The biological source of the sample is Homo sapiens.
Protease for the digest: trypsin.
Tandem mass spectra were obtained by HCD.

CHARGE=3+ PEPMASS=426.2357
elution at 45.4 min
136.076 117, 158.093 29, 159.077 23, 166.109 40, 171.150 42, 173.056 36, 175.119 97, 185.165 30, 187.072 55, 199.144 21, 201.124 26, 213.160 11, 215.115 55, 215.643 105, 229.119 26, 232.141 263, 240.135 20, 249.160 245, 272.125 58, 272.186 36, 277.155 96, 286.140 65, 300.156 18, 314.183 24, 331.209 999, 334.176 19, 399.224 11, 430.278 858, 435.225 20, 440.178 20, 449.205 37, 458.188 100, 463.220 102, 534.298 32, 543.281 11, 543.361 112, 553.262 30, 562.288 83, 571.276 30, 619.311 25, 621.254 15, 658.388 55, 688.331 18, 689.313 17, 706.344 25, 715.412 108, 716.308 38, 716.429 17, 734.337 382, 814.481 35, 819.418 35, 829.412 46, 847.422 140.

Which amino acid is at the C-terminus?
Arginine (R)

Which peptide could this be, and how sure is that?
YIGEVGDIVVGR
P(correct): 99%

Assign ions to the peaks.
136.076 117 [immonium Y], 158.093 29 [y(1)-NH3], 159.077 23 [GE-CO internal], 166.109 40 [y(3)^2], 171.150 42 [VV-CO internal], 173.056 36 [GD internal], 175.119 97 [y(1)], 185.165 30 [IV-CO internal], 187.072 55 [GE internal], 199.144 21 [VV internal], 201.124 26 [EV-CO internal], 213.160 11 [IV internal], 215.115 55 [y(2)-NH3], 215.643 105 [y(4)^2], 229.119 26 [EV internal], 232.141 263 [y(2)], 240.135 20 [?], 249.160 245 [a(2)], 272.125 58 [VGD internal], 272.186 36 [y(5)^2], 277.155 96 [b(2)], 286.140 65 [GEV internal], 300.156 18 [IGE internal], 314.183 24 [y(3)-NH3], 331.209 999 [y(3)], 334.176 19 [b(3)], 399.224 11 [IGEV internal], 430.278 858 [y(4)], 435.225 20 [a(4)], 440.178 20 [?], 449.205 37 [?], 458.188 100 [?], 463.220 102 [b(4)], 534.298 32 [?], 543.281 11 [?], 543.361 112 [y(5)], 553.262 30 [?], 562.288 83 [b(5)], 571.276 30 [?], 619.311 25 [b(6)], 621.254 15 [?], 658.388 55 [y(6)], 688.331 18 [?], 689.313 17 [?], 706.344 25 [a(7)], 715.412 108 [y(7)], 716.308 38 [?], 716.429 17 [?], 734.337 382 [b(7)], 814.481 35 [y(8)], 819.418 35 [?], 829.412 46 [b(8)-H2O], 847.422 140 [b(8)].

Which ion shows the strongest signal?
That's y(3) at m/z 331.209, in other words the last 3 residues (VGR), charge 1+.

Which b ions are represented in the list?
b2, b3, b4, b5, b6, b7 and b8.

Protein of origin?
Exosome complex component RRP4 (EXOSC2, Q13868), residues 76 to 87.